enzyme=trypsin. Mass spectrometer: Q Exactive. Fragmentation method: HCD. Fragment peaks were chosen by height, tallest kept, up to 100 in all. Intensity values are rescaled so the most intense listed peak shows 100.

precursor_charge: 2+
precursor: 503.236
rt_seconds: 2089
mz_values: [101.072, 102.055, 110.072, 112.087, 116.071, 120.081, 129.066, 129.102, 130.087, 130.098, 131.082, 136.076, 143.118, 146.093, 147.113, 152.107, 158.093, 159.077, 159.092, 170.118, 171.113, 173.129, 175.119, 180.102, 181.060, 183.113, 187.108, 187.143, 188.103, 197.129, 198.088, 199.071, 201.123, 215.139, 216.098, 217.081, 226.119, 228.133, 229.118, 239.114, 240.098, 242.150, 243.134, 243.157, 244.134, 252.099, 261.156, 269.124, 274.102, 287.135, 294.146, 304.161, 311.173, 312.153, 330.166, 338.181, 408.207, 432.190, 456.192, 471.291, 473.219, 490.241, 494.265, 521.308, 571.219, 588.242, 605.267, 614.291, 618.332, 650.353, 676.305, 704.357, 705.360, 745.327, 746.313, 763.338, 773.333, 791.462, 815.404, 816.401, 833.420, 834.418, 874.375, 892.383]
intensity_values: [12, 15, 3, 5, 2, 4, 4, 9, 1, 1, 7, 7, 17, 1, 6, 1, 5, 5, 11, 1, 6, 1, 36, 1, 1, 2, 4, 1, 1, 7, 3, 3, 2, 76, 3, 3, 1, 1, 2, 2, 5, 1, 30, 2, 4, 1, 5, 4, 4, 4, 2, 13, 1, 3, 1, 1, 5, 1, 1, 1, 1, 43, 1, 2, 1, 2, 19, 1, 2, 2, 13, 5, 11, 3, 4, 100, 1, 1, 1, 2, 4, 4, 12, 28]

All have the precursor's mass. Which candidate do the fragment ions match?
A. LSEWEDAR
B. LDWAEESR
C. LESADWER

Pick C, LESADWER.

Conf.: firm, 99%
Fragment ions: y6 763.338; a2 215.139; y3 490.241; y1 175.119; b2 243.134; y7 892.383; y4 605.267; E immonium 102.055; y5 676.305; y2 304.161; y7-H2O 874.375; W immonium 159.092; internal SA-CO 131.082; y1-NH3 158.093; R-NH3 immonium 112.087; internal SA 159.077; internal SAD 274.102; y2-NH3 287.135; y6-NH3 746.313; internal ES-H2O 199.071; y6-H2O 745.327; internal ES 217.081; b3-H2O 312.153; y4-NH3 588.242; b3 330.166; y3-NH3 473.219